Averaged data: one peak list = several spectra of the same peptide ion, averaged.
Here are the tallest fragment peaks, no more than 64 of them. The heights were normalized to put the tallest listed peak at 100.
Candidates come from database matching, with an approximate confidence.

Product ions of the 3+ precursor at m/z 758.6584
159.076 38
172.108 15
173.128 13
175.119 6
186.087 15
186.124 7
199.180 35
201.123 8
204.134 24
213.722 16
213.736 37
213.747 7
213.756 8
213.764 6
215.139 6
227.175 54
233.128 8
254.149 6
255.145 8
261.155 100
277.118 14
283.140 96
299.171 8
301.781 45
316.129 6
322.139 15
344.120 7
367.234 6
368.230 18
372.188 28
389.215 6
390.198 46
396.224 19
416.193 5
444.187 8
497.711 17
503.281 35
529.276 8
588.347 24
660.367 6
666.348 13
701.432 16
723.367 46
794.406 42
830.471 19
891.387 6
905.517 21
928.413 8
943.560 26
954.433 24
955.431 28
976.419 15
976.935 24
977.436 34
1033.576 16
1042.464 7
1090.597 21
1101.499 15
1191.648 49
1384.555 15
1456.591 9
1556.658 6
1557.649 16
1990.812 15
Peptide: SAYPGQIT[+79.9663]SNMFCAGYLEGGK [possible]; else SAYPGQITS[+79.9663]NMFCAGYLEGGK [possible]
Too few site-determining ions to place the modification firmly.
Assignments (first sequence):
159.076: b(2)+
186.124: y(2)-H2O+
204.134: y(2)+
261.155: y(3)+
283.140: PGQ internal
299.171: GQI internal
322.139: b(3)+
372.188: y(4)-H2O+
390.198: y(4)+
396.224: PGQI internal
503.281: y(5)+
666.348: y(6)+
723.367: y(7)+
794.406: y(8)+

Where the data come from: Species sampled: Escherichia coli. Fragmented using HCD.